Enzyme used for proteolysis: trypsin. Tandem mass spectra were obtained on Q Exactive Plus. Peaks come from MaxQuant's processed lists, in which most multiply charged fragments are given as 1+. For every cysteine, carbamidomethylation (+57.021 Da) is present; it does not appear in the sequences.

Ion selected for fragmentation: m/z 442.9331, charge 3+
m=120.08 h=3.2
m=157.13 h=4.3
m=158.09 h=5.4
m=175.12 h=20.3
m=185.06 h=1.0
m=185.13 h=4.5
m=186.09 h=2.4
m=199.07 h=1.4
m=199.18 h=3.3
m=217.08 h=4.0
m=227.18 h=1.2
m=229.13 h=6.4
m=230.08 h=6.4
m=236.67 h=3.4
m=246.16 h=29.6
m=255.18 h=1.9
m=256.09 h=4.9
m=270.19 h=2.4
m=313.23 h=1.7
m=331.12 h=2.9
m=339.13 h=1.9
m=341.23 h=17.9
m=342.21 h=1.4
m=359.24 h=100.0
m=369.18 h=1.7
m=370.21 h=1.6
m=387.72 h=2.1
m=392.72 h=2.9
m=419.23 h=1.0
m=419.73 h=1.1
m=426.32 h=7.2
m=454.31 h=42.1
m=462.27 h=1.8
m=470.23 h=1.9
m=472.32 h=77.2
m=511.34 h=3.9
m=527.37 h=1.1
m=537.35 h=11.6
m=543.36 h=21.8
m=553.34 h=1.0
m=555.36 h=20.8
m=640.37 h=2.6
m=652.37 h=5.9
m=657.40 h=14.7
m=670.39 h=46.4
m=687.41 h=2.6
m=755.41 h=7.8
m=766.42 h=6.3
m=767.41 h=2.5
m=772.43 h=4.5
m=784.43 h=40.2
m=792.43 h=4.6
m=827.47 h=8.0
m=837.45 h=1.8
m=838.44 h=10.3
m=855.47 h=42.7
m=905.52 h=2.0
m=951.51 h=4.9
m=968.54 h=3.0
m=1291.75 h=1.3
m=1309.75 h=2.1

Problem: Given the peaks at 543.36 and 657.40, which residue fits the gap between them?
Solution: The spacing of 114.04 matches asparagine (N), whose residue mass is 114.04.

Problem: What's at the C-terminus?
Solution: R, arginine.

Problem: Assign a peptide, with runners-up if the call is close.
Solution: RIALTDNALIAR
Confidence in the match: 0.99

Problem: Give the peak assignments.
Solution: {"y1": 175.12, "y2": 246.16, "y3": 359.24, "y4": 472.32, "y4^2": 236.67, "y5": 543.36, "y6": 657.40, "y7": 772.43, "b2": 270.19, "b3": 341.23, "b4": 454.31, "b5": 555.36, "b6": 670.39, "b7": 784.43, "b7^2": 392.72, "b8": 855.47, "y1-NH3": 158.09, "y2-NH3": 229.13, "y3-NH3": 342.21, "y6-NH3": 640.37, "y7-NH3": 755.41, "b5-H2O": 537.35, "b6-H2O": 652.37, "b7-H2O": 766.42, "b7-NH3": 767.41, "b8-H2O": 837.45, "b8-NH3": 838.44, "b8-H2O^2": 419.23, "a3": 313.23, "a4": 426.32, "a5": 527.37, "a8": 827.47, "internal-IA-CO": 157.13, "internal-IA": 185.13, "internal-NA": 186.09, "internal-TD-H2O": 199.07, "internal-LI-CO": 199.18, "internal-TD": 217.08, "internal-LI": 227.18, "internal-DN": 230.08, "internal-TDN": 331.12}

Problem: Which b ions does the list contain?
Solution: b2, b3, b4, b5, b6, b7 and b8.

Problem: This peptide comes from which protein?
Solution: Large ribosomal subunit protein uL30 (RPL7, P18124), residues 166 to 177.

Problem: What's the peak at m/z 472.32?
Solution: Ion y4 is the peak at m/z 472.32: the last 4 residues (LIAR), charge 1+.